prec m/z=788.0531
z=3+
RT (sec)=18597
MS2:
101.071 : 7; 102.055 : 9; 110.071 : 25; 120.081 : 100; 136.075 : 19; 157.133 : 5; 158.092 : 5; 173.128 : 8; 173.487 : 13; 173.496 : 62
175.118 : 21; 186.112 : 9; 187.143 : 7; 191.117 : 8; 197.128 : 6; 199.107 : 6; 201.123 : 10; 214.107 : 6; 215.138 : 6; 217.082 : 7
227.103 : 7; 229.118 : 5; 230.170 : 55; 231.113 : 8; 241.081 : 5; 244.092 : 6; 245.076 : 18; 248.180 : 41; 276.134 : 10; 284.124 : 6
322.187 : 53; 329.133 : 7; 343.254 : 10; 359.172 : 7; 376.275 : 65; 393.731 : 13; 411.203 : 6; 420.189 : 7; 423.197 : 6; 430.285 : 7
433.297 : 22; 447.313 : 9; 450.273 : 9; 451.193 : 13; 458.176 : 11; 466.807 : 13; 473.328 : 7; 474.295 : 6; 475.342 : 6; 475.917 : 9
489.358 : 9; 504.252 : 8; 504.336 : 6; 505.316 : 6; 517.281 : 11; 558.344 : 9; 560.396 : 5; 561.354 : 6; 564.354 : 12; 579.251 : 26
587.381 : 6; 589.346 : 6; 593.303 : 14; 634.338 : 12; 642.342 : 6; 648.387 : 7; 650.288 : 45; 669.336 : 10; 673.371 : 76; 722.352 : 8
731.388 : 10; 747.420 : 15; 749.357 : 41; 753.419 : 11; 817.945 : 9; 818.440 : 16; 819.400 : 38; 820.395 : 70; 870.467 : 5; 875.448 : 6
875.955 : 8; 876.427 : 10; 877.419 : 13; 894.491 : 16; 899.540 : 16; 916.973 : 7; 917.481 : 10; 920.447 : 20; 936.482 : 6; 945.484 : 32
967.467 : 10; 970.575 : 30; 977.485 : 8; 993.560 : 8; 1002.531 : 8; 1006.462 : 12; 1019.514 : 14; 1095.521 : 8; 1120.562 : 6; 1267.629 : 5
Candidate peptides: {"[Acetyl]-AEAHQAVAFQFTVTPEGVDFR": "almost certain, 99%"}
Modified residues: acetylation on the N-terminus | Molecular formula: C107H156N28O33 | Calculated monoisotopic mass: 2361.1390 Da | Mass error: -0.6 ppm | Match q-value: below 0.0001 | Residues whose order the peaks leave open: A1-H4, G17-D19
Fragment assignments: y1 +R (175.118), y2 +F (322.187), y5 +GVD (593.303), y6 +E (722.352), y7 +P (819.400), y8 +T (920.447), y9 +V (1019.514), y10 +T (1120.562), y11 +F (1267.629), b4 (451.193), b5 +Q (579.251), b6 +A (650.288), b7 +V (749.357), b8 +A (820.395), b9 +F (967.467), b10 +Q (1095.521), y1-NH3 (158.092), y3-NH3 (420.189), b16-H2O 2+ (876.427), a4 (423.197), PEG internal (284.124), imm. Q (101.071), imm. E (102.055), imm. H (110.071), imm. F (120.081)
Apparently also in the isolation window: [TMT6plex]-SLQDIIAILGM[Oxidation]DELSEEDK[TMT6plex]LTVSR, charge 4, m/z 788.18; its peaks: b2 (430.285), b3 (558.344), b4 (673.371), b6 (899.540), b7 (970.575)

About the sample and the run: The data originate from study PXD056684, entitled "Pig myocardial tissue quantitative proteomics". This one is from Sus scrofa domesticus. The sample: strain: Large White; material: myocardial tissue. Enzyme used for proteolysis: trypsin. The mass spectrometer used was Orbitrap Fusion, with HCD as the fragmentation method.